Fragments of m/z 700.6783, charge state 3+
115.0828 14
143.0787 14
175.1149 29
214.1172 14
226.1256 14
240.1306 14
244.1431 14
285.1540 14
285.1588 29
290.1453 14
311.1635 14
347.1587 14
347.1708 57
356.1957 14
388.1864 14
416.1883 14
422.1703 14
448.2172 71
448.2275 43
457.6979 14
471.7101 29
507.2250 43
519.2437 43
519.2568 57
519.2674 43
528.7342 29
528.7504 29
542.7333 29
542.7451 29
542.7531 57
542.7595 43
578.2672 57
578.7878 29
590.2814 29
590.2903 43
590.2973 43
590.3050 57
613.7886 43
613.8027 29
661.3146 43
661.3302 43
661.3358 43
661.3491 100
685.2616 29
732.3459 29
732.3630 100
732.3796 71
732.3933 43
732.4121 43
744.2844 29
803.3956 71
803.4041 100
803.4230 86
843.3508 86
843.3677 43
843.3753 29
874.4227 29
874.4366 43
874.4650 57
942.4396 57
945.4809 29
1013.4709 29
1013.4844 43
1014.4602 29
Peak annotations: 290.1453 [y2] | 347.1708 [y3] | 448.2172 [y4] | 519.2568 [y5] | 590.2903 [y6] | 661.3302 [y7] | 732.3630 [y8] | 803.4041 [y9] | 874.4366 [y10] | 945.4809 [y11] | 244.1431 [b2] | 744.2844 [b6] | 843.3508 [b7] | 422.1703 [b7^2] | 471.7101 [b8^2] | 507.2250 [b9^2] | 542.7451 [b10^2] | 578.2672 [b11^2] | 613.7886 [b12^2] | 226.1256 [b2-18] | 285.1588 [AAAA internal]
Best hit: SRS(+79.97)FADVVAAAAAAAAAATGDR [75%] or S(+79.97)RSFADVVAAAAAAAAAATGDR [20%]
Source protein: Uncharacterized protein (CHLRE_06g263250v5, A0A2K3DMT2)
Position in protein: 3323-3344
Organism: Chlamydomonas reinhardtii

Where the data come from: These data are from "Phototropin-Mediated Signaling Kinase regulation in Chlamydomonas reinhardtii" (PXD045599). Sample organism: Chlamydomonas reinhardtii. Digestion was done with trypsin. Acquired on TripleTOF 5600.